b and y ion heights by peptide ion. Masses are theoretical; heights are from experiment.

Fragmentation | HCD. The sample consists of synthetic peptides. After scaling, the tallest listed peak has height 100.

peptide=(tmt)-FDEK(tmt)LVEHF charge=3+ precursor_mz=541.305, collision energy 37
166.086 4 y1
303.145 18 y2
377.239 2 b1
432.188 3 y3
489.787 36 b4^2
492.266 13 b2
531.256 1 y4
546.329 61 b5^2
595.863 57 b6^2
621.308 4 b3
660.384 100 b7^2
728.914 3 b8^2
1091.650 1 b5

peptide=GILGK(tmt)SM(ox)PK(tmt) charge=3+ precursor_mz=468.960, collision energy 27
171.113 8 b2
237.168 8 y2^2
284.197 3 b3
376.276 16 y1
466.775 6 b7^2
473.328 100 y2
561.341 36 y6^2
617.883 16 y7^2
620.364 5 y3
698.476 3 b5
707.396 8 y4

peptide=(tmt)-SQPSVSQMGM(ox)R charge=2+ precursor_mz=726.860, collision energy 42
175.119 57 y1
317.202 83 b1
445.261 100 b2
542.314 3 b3
629.346 34 b4
728.414 30 b5
815.446 21 b6
943.505 20 b7
1074.545 7 b8
1131.567 6 b9

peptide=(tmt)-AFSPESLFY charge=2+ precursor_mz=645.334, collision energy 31
182.081 9 y1
301.207 4 b1
329.150 31 y2
448.276 7 b2
535.308 44 b3
761.403 30 b5
848.435 100 b6
961.519 76 b7
1108.588 6 b8

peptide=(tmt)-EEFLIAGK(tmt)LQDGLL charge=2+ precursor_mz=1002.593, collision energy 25
359.213 3 b1
488.255 5 b2
545.293 1 y5
635.324 4 b3
658.377 1 y6
673.908 4 b8^2
730.450 7 b9^2
748.408 8 b4
794.479 14 b10^2
851.993 100 b11^2
861.492 14 b5
880.503 7 b12^2
932.529 11 b6
937.045 41 b13^2
989.551 1 b7
1015.635 2 y7
1072.656 9 y8
1143.693 11 y9
1256.778 6 y10
1346.808 2 b8
1369.862 3 y11
1516.930 3 y12